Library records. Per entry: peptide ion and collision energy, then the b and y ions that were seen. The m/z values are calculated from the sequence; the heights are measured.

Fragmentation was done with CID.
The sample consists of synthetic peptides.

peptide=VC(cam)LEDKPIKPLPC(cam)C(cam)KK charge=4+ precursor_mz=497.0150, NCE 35
```
147.113, 65 "y1"
199.095, 102 "y4^3+"
218.123, 23 "y3^2+"
231.445, 17 "y5^3+"
260.106, 947 "b2"
269.140, 28 "y6^3+"
275.208, 49 "y2"
298.138, 31 "y4^2+"
301.491, 29 "y7^3+"
344.189, 50 "y8^3+"
346.665, 399 "y5^2+"
361.867, 31 "b9^3+"
373.181, 388 "b6^2+"
373.190, 388 "b3"
381.884, 71 "y9^3+"
394.218, 8 "b10^3+"
403.207, 231 "y6^2+"
414.235, 767 "y10^3+"
421.707, 331 "b7^2+"
431.913, 208 "b11^3+"
435.238, 194 "y3"
451.733, 711 "y7^2+"
456.933, 2246 "y11^3+"
464.264, 149 "b12^3+"
502.233, 79 "b4"
515.780, 122 "y8^2+"
538.290, 681 "y13^3+"
542.297, 133 "b9^2+"
570.951, 195 "b14^3+"
572.323, 229 "y9^2+"
575.984, 10000 "y14^3+"
595.269, 149 "y4"
613.649, 364 "b15^3+"
617.260, 577 "b5"
620.849, 2556 "y10^2+"
647.365, 266 "b11^2+"
684.896, 134 "y11^2+"
692.322, 525 "y5"
742.410, 247 "y12^2+"
745.355, 127 "b6"
775.907, 78 "b13^2+"
806.931, 193 "y13^2+"
855.922, 102 "b14^2+"
863.473, 13 "y14^2+"
902.459, 186 "y7"
919.970, 6 "b15^2+"
943.488, 11 "y15^2+"
955.492, 48 "b8"
1030.554, 12 "y8"
```

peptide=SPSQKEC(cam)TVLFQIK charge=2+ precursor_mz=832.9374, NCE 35
```
260.197, 571 "y2"
272.124, 175 "b3"
388.255, 1087 "y3"
400.183, 993 "b4"
409.179, 75 "b7^2+"
509.237, 145 "b9^2+"
528.278, 1300 "b5"
535.324, 3230 "y4"
565.779, 274 "b10^2+"
569.302, 183 "y9^2+"
633.350, 1829 "y10^2+"
639.313, 1620 "b11^2+"
648.408, 4026 "y5"
657.320, 989 "b6"
697.379, 2686 "y11^2+"
703.343, 1635 "b12^2+"
740.895, 10000 "y12^2+"
747.476, 1318 "y6"
759.885, 927 "b13^2+"
789.421, 2219 "y13^2+"
817.351, 1295 "b7"
848.524, 1009 "y7"
918.399, 571 "b8"
1008.555, 3794 "y8"
1017.467, 2656 "b9"
1130.551, 2703 "b10"
1137.597, 7178 "y9"
1265.692, 2737 "y10"
1277.620, 2343 "b11"
1393.751, 753 "y11"
1405.678, 1521 "b12"
1480.783, 861 "y12"
1518.762, 621 "b13"
1577.836, 15 "y13"
```

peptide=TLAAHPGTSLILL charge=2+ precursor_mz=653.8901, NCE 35
```
215.139, 198 "b2"
245.186, 1259 "y2"
286.176, 120 "b3"
296.166, 24 "b6^2+"
357.213, 114 "b4"
358.270, 181 "y3"
375.201, 22 "b8^2+"
471.354, 72 "y4"
475.259, 370 "b10^2+"
475.787, 370 "y9^2+"
494.272, 301 "b5"
511.306, 96 "y10^2+"
531.801, 3145 "b11^2+"
546.824, 460 "y11^2+"
558.386, 99 "y5"
588.343, 10000 "b12^2+"
591.325, 125 "b6"
603.366, 767 "y12^2+"
659.434, 37 "y6"
716.455, 42 "y7"
749.394, 206 "b8"
813.508, 377 "y8"
836.426, 224 "b9"
949.510, 967 "b10"
950.567, 551 "y9"
1021.604, 227 "y10"
1062.594, 5732 "b11"
1092.641, 558 "y11"
1175.678, 360 "b12"
```

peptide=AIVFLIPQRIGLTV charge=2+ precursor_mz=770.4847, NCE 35
```
219.134, 70 "y2"
284.197, 113 "b3"
332.218, 101 "y3"
389.239, 91 "y4"
431.265, 435 "b4"
442.272, 70 "y8^2+"
502.324, 203 "y5"
519.827, 33 "b9^2+"
544.349, 2620 "b5"
555.356, 33 "y10^2+"
576.369, 41 "b10^2+"
604.879, 505 "b11^2+"
657.433, 5195 "b6"
658.425, 1912 "y6"
661.421, 1070 "b12^2+"
678.424, 215 "y12^2+"
711.945, 1755 "b13^2+"
754.486, 68 "b7"
786.483, 115 "y7"
882.545, 250 "b8"
883.536, 10000 "y8"
996.620, 1411 "y9"
1038.646, 447 "b9"
1109.704, 359 "y10"
1151.730, 854 "b10"
1208.751, 274 "b11"
1256.772, 160 "y11"
1321.835, 620 "b12"
1355.841, 19 "y12"
```

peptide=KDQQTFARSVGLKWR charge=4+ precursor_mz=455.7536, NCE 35
```
163.769, 15 "y3^3+"
175.119, 171 "y1"
181.103, 47 "y2^2+"
186.598, 34 "b3^2+"
244.129, 376 "b2"
245.150, 365 "y3^2+"
250.627, 12 "b4^2+"
301.151, 193 "b5^2+"
301.692, 193 "y4^2+"
330.203, 269 "y5^2+"
334.538, 56 "y8^3+"
358.217, 53 "y9^3+"
361.198, 2169 "y2"
372.188, 235 "b3"
379.737, 93 "y6^2+"
407.240, 244 "y10^3+"
410.203, 130 "b7^2+"
423.253, 109 "y7^2+"
440.923, 880 "y11^3+"
444.574, 264 "b12^3+"
483.609, 482 "y12^3+"
487.272, 50 "b13^3+"
488.254, 96 "b8^2+"
489.293, 1030 "y3"
500.246, 218 "b4"
501.304, 273 "y8^2+"
526.295, 1306 "y13^3+"
531.770, 164 "b9^2+"
536.822, 1396 "y9^2+"
549.298, 199 "b14^3+"
564.637, 10000 "y14^3+"
581.304, 79 "b10^2+"
601.294, 907 "b5"
610.357, 1971 "y10^2+"
659.399, 656 "y5"
660.880, 1293 "y11^2+"
666.357, 625 "b12^2+"
724.910, 1891 "y12^2+"
730.404, 114 "b13^2+"
748.362, 9 "b6"
758.467, 29 "y6"
788.939, 9 "y13^2+"
819.400, 15 "b7"
845.499, 37 "y7"
846.452, 7 "y14^2+"
975.501, 16 "b8"
1062.533, 9 "b9"
1072.637, 5 "y9"
1331.707, 2 "b12"
```

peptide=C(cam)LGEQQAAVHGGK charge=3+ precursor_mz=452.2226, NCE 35
```
131.081, 3 "y3^2+"
147.113, 63 "y1"
199.611, 146 "y4^2+"
204.134, 65 "y2"
249.145, 118 "y5^2+"
261.156, 401 "y3"
274.122, 1429 "b2"
284.664, 482 "y6^2+"
320.182, 515 "y7^2+"
331.143, 296 "b3"
384.212, 289 "y8^2+"
398.215, 714 "y4"
460.186, 246 "b4"
497.283, 1031 "y5"
512.762, 429 "y10^2+"
541.273, 10000 "y11^2+"
547.756, 281 "b10^2+"
568.320, 2058 "y6"
576.267, 84 "b11^2+"
588.245, 439 "b5"
597.815, 884 "y12^2+"
604.777, 408 "b12^2+"
639.357, 1459 "y7"
716.303, 621 "b6"
767.416, 140 "y8"
787.340, 252 "b7"
858.377, 136 "b8"
895.474, 10 "y9"
957.446, 32 "b9"
```

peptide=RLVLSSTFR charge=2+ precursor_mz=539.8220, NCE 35
```
175.119, 4060 "y1"
241.676, 53 "b4^2+"
255.637, 45 "y4^2+"
270.192, 476 "b2"
285.192, 120 "b5^2+"
299.153, 47 "y5^2+"
322.187, 1002 "y2"
355.695, 45 "y6^2+"
369.261, 1272 "b3"
379.232, 123 "b7^2+"
405.229, 360 "y7^2+"
423.235, 596 "y3"
461.771, 56 "y8^2+"
482.345, 3044 "b4"
510.267, 3279 "y4"
569.377, 2140 "b5"
597.299, 2668 "y5"
656.409, 1937 "b6"
710.383, 4167 "y6"
757.457, 6992 "b7"
809.452, 6870 "y7"
904.525, 6973 "b8"
922.536, 10000 "y8"
```

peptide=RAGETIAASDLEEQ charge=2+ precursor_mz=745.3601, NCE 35
```
228.146, 67 "b2"
276.119, 1267 "y2"
285.167, 74 "b3"
350.193, 37 "b7^2+"
385.711, 137 "b8^2+"
405.162, 777 "y3"
414.210, 690 "b4"
429.227, 52 "b9^2+"
515.257, 861 "b5"
518.246, 996 "y4"
543.283, 504 "b11^2+"
607.804, 1693 "b12^2+"
628.341, 7324 "b6"
633.273, 1698 "y5"
672.326, 4648 "b13^2+"
699.378, 5791 "b7"
720.305, 4561 "y6"
770.416, 10000 "b8"
791.342, 3259 "y7"
857.448, 4177 "b9"
862.379, 5215 "y8"
972.474, 2666 "b10"
975.463, 715 "y9"
1076.511, 637 "y10"
1085.559, 5391 "b11"
1205.553, 67 "y11"
1214.601, 8833 "b12"
1262.575, 214 "y12"
1343.644, 6362 "b13"
```

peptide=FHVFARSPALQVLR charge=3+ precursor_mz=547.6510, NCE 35
```
175.119, 44 "y1"
258.169, 33 "y4^2+"
285.135, 2356 "b2"
288.203, 30 "y2"
301.658, 12 "b5^2+"
314.711, 14 "y5^2+"
350.229, 4 "y6^2+"
379.708, 69 "b6^2+"
384.203, 1019 "b3"
387.271, 83 "y3"
398.756, 168 "y7^2+"
423.224, 66 "b7^2+"
442.272, 23 "y8^2+"
471.751, 42 "b8^2+"
507.269, 138 "b9^2+"
515.330, 141 "y4"
520.322, 192 "y9^2+"
531.271, 108 "b4"
555.841, 396 "y10^2+"
563.811, 107 "b10^2+"
602.309, 159 "b5"
628.414, 237 "y5"
629.375, 4531 "y11^2+"
677.375, 133 "b12^2+"
678.909, 10000 "y12^2+"
699.451, 60 "y6"
733.917, 127 "b13^2+"
747.439, 91 "y13^2+"
758.410, 11 "b6"
796.504, 137 "y7"
845.442, 41 "b7"
883.536, 59 "y8"
1013.532, 17 "b9"
1039.637, 2 "y9"
1110.674, 1 "y10"
1126.616, 4 "b10"
1254.674, 2 "b11"
```

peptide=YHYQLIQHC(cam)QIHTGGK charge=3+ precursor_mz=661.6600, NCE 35
```
204.134, 40 "y2"
250.135, 21 "y5^2+"
261.156, 344 "y3"
301.130, 2277 "b2"
353.171, 188 "b5^2+"
362.203, 335 "y4"
450.721, 295 "y8^2+"
464.193, 712 "b3"
499.262, 385 "y5"
519.251, 747 "y9^2+"
542.272, 261 "b8^2+"
583.280, 272 "y10^2+"
592.251, 232 "b4"
612.346, 249 "y6"
622.287, 193 "b9^2+"
639.822, 577 "y11^2+"
686.317, 289 "b10^2+"
696.364, 450 "y12^2+"
705.336, 534 "b5"
740.405, 577 "y7"
742.859, 457 "b11^2+"
760.394, 972 "y13^2+"
811.388, 545 "b12^2+"
818.420, 336 "b6"
841.925, 10000 "y14^2+"
861.912, 238 "b13^2+"
890.423, 173 "b14^2+"
900.436, 494 "y8"
910.455, 227 "y15^2+"
918.934, 397 "b15^2+"
946.478, 261 "b7"
1037.495, 379 "y9"
1083.537, 127 "b8"
1165.553, 81 "y10"
1243.568, 38 "b9"
1278.637, 18 "y11"
```

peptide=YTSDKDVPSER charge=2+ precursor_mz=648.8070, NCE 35
```
265.118, 828 "b2"
304.162, 117 "y2"
351.674, 9 "y6^2+"
352.150, 78 "b3"
391.194, 408 "y3"
405.187, 15 "b7^2+"
415.722, 1277 "y7^2+"
467.177, 1488 "b4"
473.235, 359 "y8^2+"
488.246, 10000 "y4"
497.230, 59 "b9^2+"
516.751, 5137 "y9^2+"
567.275, 2883 "y10^2+"
587.315, 9209 "y5"
595.272, 1324 "b5"
702.342, 6396 "y6"
710.299, 3938 "b6"
809.368, 3923 "b7"
830.437, 2959 "y7"
906.420, 61 "b8"
945.464, 1182 "y8"
993.452, 114 "b9"
1032.496, 2275 "y9"
1122.495, 857 "b10"
1133.543, 107 "y10"
```